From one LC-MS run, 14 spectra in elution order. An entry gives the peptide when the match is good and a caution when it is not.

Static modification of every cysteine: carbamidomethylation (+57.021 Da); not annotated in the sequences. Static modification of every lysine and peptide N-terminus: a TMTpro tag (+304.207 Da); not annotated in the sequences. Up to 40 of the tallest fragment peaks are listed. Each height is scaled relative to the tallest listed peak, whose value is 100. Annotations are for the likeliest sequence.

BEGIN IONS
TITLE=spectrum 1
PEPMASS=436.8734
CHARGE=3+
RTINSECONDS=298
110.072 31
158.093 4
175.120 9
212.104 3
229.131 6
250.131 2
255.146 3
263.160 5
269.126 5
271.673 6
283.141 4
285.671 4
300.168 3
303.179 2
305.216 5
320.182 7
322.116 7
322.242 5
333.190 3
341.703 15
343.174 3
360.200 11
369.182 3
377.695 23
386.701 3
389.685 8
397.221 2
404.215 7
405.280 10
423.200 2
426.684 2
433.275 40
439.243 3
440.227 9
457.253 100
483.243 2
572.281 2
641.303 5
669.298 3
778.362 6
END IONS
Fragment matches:
mz,ion
175.12,y1
303.18,y3
360.20,y4
457.25,y5
229.13,y5++
572.28,y6
433.28,b1
285.67,b2++
426.68,b4++
158.09,y1-NH3
343.17,y4-NH3
440.23,y5-NH3
641.30,y7-H3PO4
778.36,y8-H3PO4
389.69,y8-H3PO4++
320.18,b3-H3PO4++
377.70,b4-H3PO4++
483.24,b7-H3PO4++
405.28,a1
404.22,parent-H3PO4+++
212.10,internal PGG
283.14,internal PGGA
110.07,imm H
305.22,cleaved tag
Peptide: QHS[Phospho]DPGGAR
Reliability: 99%

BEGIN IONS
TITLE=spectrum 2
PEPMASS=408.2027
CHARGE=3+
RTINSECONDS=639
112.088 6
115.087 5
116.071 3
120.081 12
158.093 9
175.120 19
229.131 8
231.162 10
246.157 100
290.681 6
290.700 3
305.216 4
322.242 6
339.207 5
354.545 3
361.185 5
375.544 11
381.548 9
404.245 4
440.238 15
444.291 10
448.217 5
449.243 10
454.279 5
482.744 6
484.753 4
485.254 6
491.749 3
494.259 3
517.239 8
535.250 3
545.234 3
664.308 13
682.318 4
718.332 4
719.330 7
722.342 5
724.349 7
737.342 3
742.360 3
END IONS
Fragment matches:
mz,ion
175.12,y1
246.16,y2
361.19,y3
448.22,y4
231.16,b1++
158.09,y1-NH3
229.13,y2-NH3
517.24,y5-H3PO4
664.31,y6-H3PO4
339.21,b3-H3PO4++
440.24,b5-H3PO4++
375.54,parent-H3PO4+++
112.09,imm R-NH3
120.08,imm F
305.22,cleaved tag
Peptide: RFS[Phospho]SDAR
Reliability: 98%

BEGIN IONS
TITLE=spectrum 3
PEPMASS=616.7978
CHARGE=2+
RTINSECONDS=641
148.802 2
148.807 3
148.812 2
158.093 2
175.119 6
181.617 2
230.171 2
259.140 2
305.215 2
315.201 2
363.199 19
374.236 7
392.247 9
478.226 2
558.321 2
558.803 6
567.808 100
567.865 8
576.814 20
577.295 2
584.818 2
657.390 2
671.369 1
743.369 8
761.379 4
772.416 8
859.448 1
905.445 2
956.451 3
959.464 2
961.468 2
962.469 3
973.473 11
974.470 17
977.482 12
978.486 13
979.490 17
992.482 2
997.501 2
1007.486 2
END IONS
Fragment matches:
mz,ion
175.12,y1
363.20,y3
478.23,y4
577.30,y5
761.38,y7
158.09,y1-NH3
259.14,y2-NH3
743.37,y7-H2O
558.32,b3-H3PO4
657.39,b4-H3PO4
772.42,b5-H3PO4
859.45,b6-H3PO4
567.81,parent-H3PO4++
305.22,cleaved tag
Peptide: S[Phospho]PSVDSTR
Reliability: 65%
Lower-ranked matches: SPS[Phospho]VDSTR - 35%
These differ only in where the modification sits.

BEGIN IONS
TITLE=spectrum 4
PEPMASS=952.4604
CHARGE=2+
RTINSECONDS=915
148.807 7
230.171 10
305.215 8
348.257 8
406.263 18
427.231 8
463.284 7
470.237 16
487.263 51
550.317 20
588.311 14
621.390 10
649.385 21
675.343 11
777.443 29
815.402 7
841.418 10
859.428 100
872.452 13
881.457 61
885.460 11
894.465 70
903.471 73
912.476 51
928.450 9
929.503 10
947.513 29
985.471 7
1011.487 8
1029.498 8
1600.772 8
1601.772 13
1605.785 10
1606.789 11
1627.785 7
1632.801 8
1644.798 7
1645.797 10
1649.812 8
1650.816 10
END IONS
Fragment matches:
mz,ion
487.26,y5
588.31,y6
675.34,y7
859.43,y9
406.26,b1
463.28,b2
550.32,b3
649.39,b4
777.44,b5
470.24,y5-NH3
841.42,y9-H2O
928.45,y10-H3PO4
1029.50,y11-H3PO4
947.51,b7-H3PO4
621.39,a4
903.47,parent-H3PO4++
305.22,cleaved tag
Peptide: TGSVQTS[Phospho]PSSTPGTGR
Reliability: 98%

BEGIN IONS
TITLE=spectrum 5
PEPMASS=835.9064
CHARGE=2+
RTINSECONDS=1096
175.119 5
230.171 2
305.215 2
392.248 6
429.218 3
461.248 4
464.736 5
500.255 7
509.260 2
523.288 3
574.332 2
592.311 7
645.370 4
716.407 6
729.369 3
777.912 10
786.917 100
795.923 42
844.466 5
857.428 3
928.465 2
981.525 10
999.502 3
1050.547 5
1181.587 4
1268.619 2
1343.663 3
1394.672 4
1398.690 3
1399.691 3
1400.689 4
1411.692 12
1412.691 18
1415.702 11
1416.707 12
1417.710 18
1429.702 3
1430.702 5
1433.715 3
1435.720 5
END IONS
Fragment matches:
mz,ion
175.12,y1
461.25,y4
574.33,y5
645.37,y6
716.41,y7
844.47,y8
981.53,y9
392.25,b1
523.29,b2
1050.55,y10-H3PO4
1181.59,y11-H3PO4
592.31,b3-H3PO4
729.37,b4-H3PO4
857.43,b5-H3PO4
928.47,b6-H3PO4
464.74,b6-H3PO4++
999.50,b7-H3PO4
500.26,b7-H3PO4++
786.92,parent-H3PO4++
305.22,cleaved tag
Peptide: SMS[Phospho]HQAAIASQR
Reliability: 99%

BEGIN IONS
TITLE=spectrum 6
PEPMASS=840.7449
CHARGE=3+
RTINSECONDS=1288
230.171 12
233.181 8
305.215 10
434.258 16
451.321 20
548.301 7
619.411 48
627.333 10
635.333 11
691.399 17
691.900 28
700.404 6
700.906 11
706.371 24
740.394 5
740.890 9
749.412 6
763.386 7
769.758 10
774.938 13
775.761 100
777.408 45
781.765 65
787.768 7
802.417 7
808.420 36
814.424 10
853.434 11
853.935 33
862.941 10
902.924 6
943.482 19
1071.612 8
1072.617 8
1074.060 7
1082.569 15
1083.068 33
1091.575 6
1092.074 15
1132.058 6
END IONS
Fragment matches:
mz,ion
451.32,y1
619.41,y3
740.39,y11++
434.26,b1
548.30,b2
635.33,b3
706.37,b4
777.41,b5
1071.61,y8-H3PO4
691.40,y11-H3PO4++
943.48,b7-H3PO4
627.33,b10-H3PO4++
749.41,a5
305.22,cleaved tag
691.90,y11-H3PO4++ 13C
740.89,y11++ 13C
1072.62,y8-H3PO4 13C
Peptide: ENSAAPS[Phospho]PGRPQSAS[Phospho]PAK
Reliability: 85%
Lower-ranked matches: ENSAAPS[Phospho]PGRPQS[Phospho]ASPAK - 10%
These differ only in where the modification sits.

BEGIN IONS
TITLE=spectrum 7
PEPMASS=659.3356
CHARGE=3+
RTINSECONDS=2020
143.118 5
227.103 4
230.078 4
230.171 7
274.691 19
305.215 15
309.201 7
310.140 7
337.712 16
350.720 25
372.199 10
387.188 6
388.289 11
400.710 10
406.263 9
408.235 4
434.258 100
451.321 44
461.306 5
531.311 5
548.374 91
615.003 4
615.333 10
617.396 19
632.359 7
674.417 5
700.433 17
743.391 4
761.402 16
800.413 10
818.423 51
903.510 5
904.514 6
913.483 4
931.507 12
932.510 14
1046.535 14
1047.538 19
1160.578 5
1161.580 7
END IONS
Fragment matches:
mz,ion
451.32,y1
548.37,y2
274.69,y2++
434.26,b1
531.31,b2
761.40,b4
818.42,b5
931.51,b6
1046.54,b7
1160.58,b8
617.40,y3-H3PO4
309.20,y3-H3PO4++
743.39,b4-H2O
800.41,b5-H2O
406.26,a1
632.36,a3
903.51,a6
227.10,internal PE
230.08,internal DN
387.19,internal TGLD
305.22,cleaved tag
932.51,b6 13C
Peptide: EPETGLDNTS[Phospho]PK
Reliability: 98%

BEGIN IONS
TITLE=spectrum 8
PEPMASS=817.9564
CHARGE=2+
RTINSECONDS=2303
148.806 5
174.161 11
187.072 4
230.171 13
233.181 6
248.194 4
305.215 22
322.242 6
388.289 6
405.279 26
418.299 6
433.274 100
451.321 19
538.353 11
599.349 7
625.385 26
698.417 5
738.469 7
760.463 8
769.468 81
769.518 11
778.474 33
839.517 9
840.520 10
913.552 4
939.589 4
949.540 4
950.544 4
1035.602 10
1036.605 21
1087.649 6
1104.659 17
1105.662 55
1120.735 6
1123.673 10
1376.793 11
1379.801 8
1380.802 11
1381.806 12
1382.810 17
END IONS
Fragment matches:
mz,ion
451.32,y1
538.35,y2
625.39,y3
738.47,y4
839.52,y5
433.27,b1
1104.66,y8-H3PO4
599.35,b3-H3PO4
698.42,b4-H3PO4
405.28,a1
305.22,cleaved tag
Peptide: QPS[Phospho]VTISSK
Reliability: 98%

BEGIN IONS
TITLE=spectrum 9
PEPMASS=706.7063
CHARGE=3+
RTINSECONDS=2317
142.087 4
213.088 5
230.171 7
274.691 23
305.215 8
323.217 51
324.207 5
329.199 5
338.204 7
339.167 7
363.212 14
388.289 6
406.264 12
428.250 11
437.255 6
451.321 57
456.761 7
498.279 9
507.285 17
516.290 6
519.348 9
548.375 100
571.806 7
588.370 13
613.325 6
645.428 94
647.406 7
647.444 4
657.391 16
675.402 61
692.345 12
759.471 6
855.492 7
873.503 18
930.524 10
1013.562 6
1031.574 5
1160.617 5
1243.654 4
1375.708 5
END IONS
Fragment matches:
mz,ion
451.32,y1
548.38,y2
274.69,y2++
645.43,y3
323.22,y3++
759.47,y4
406.26,b1
519.35,b2
588.37,b3-H3PO4
675.40,b4-H3PO4
873.50,b6-H3PO4
930.52,b7-H3PO4
1031.57,b8-H3PO4
1160.62,b9-H3PO4
1375.71,b11-H3PO4
305.22,cleaved tag
Peptide: TLS[Phospho]SPTGTETNPPK
Reliability: 50%
Lower-ranked matches: TLSS[Phospho]PTGTETNPPK - 45%
These differ only in where the modification sits.

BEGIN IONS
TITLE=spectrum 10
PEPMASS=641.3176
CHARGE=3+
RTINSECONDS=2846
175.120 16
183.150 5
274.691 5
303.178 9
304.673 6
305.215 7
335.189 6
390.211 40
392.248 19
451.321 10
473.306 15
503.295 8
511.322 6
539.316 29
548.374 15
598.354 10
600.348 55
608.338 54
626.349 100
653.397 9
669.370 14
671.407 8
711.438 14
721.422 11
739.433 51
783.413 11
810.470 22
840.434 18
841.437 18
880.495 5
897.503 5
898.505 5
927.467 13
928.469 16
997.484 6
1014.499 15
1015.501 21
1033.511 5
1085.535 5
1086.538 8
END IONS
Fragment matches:
mz,ion
175.12,y1
303.18,y2
390.21,y3
503.30,y4
600.35,y5
392.25,b1
539.32,b2
626.35,b3
739.43,b4
810.47,b5
897.50,b6
669.37,y6-H3PO4
335.19,y6-H3PO4++
783.41,y7-H3PO4
840.43,y8-H3PO4
927.47,y9-H3PO4
1014.50,y10-H3PO4
1085.54,y11-H3PO4
608.34,b3-H2O
721.42,b4-H2O
511.32,a2
598.35,a3
711.44,a4
305.22,cleaved tag
841.44,y8-H3PO4 13C
898.51,b6 13C
Peptide: SFSLASSGNS[Phospho]PISQR
Reliability: 99%

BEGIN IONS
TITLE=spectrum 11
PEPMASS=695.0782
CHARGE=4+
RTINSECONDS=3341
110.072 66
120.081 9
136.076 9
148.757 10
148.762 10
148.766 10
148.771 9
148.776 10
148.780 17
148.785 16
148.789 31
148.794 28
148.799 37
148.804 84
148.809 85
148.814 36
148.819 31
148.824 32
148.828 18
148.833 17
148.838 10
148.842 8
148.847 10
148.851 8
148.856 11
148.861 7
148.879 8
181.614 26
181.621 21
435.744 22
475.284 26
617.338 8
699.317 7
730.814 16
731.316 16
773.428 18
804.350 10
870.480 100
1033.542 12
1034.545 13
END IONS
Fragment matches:
mz,ion
617.34,y5
773.43,y7
870.48,y8
435.74,y8++
1033.54,y9
730.81,b10++
804.35,b11++
475.28,b2-H3PO4
110.07,imm H
120.08,imm F
136.08,imm Y
731.32,b10++ 13C
1034.55,y9 13C
Peptide: TS[Phospho]PM[Oxidation]SHSFANFHYPGVQNLSR
Reliability: 70%
Lower-ranked matches: T[Phospho]SPM[Oxidation]SHSFANFHYPGVQNLSR - 10%; TSPM[Oxidation]S[Phospho]HSFANFHYPGVQNLSR - 5%; another sequence or form - 15%
These differ only in where the modification sits.

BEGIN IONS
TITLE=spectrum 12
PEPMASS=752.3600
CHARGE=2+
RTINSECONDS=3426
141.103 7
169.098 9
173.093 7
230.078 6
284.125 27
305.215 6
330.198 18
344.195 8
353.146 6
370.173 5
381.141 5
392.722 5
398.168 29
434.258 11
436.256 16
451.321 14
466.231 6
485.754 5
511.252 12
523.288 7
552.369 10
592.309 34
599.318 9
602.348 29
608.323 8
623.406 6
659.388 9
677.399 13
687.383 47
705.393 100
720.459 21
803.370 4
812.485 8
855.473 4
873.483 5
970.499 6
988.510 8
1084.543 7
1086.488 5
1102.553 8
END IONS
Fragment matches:
mz,ion
436.26,b1
523.29,b2
803.37,b4
1086.49,b7
173.09,y2-H2O
970.50,y10-H3PO4
592.31,b3-H3PO4
705.39,b4-H3PO4
873.48,b6-H3PO4
988.51,b7-H3PO4
1102.55,b8-H3PO4
284.13,internal PAD
398.17,internal PADN
511.25,internal PADNL
305.22,cleaved tag
Peptide: MSS[Phospho]LPADNLAT
Reliability: 98%

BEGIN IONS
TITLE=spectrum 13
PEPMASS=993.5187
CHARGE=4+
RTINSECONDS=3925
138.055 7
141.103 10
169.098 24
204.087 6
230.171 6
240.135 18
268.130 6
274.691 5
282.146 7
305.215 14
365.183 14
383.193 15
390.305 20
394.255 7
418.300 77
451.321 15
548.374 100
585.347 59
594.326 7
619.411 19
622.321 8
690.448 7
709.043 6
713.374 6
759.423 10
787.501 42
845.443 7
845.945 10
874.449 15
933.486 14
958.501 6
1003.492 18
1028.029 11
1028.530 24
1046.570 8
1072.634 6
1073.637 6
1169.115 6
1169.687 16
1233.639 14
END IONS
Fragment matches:
mz,ion
451.32,y1
548.37,y2
274.69,y2++
619.41,y3
690.45,y4
787.50,y5
394.26,y5++
1072.63,y8
1169.69,y9
585.35,y9++
418.30,b1
759.42,b4
874.45,b5
1003.49,b6
845.44,b13++
1028.03,b18-H3PO4++
390.31,a1
141.10,internal PA-CO
169.10,internal PA
240.14,internal APA
282.15,internal PPS
383.19,internal PPST
305.22,cleaved tag
845.95,b13++ 13C
1028.53,b18-H3PO4++ 13C
1073.64,y8 13C
Peptide: LPEDDEPPARPPAPAGAS[Phospho]PLAEPAAPPSTPAAPK
Reliability: 90%

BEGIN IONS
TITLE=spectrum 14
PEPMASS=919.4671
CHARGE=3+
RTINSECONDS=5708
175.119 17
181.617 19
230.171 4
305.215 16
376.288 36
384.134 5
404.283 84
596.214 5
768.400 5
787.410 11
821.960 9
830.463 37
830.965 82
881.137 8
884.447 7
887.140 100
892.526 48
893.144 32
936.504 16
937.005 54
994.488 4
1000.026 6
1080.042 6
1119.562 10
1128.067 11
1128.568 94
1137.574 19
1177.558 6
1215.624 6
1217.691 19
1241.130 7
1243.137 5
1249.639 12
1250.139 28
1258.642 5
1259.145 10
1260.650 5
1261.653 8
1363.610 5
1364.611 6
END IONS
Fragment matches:
mz,ion
175.12,y1
892.53,y8
1217.69,y11
830.46,y16++
936.50,y18++
404.28,b1
1128.07,y22-H3PO4++
787.41,b5-H3PO4
376.29,a1
305.22,cleaved tag
Peptide: VPCGS[Phospho]PDGAASRPLDGYISALLR
Reliability: 90%

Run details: Sample: Mus musculus. Substantia nigra lysed in urea/SDS EPPS buffer, reduced, alkylated, SP3 cleanup, Lys-C/trypsin digestion, TMTpro labelling and pooling; Fe-NTA phosphopeptide enrichment, flow-through for total proteome with basic reversed-phase fractionation; Orbitrap Fusion Lumos/Eclipse LC-MS/MS. The sample: strain: C57BL/6J; material: substantia nigra; extract: phosphopeptide enrichment (Fe-NTA); method: TMTpro multiplex, Orbitrap LC-MS/MS; mixed conditions: alpha-synuclein monomer or preformed fibril injection, normoxia (21% oxygen) or hypoxia (11% oxygen). Protein cleavage by trypsin. Fragmented by HCD.